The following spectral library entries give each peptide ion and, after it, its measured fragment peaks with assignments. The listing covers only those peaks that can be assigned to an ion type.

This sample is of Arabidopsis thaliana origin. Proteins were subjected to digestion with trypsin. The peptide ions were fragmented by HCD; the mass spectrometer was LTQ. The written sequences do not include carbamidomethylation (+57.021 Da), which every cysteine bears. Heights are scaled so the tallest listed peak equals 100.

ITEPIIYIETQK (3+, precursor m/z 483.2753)
102.055	23	E immonium
129.102	42	y1-H2O
130.086	18	y1-NH3
136.075	100	Y immonium
147.112	36	y1
187.143	19	a2
376.221	21	y3
505.261	32	y4
554.319	19	b5
618.345	34	y5
781.408	41	y6
Certainty: 0.99

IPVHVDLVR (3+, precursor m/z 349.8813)
110.071	56	H immonium
175.118	37	y1
312.187	14	y8^3
334.186	17	int. PVH
369.715	100	y6^2
387.270	27	y3
419.249	15	y7^2
467.775	26	y8^2
502.297	38	y4
601.369	51	y5
738.423	43	y6
Certainty: 0.99

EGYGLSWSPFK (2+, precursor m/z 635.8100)
120.081	75	F immonium
129.102	16	y1-H2O
136.075	100	Y immonium
147.113	19	y1
159.091	48	W immonium
187.070	12	b2
332.122	20	b3-H2O
389.142	22	b4-H2O
391.233	38	y3
478.265	18	y4
751.376	34	y6
921.480	20	y8
Certainty: 0.99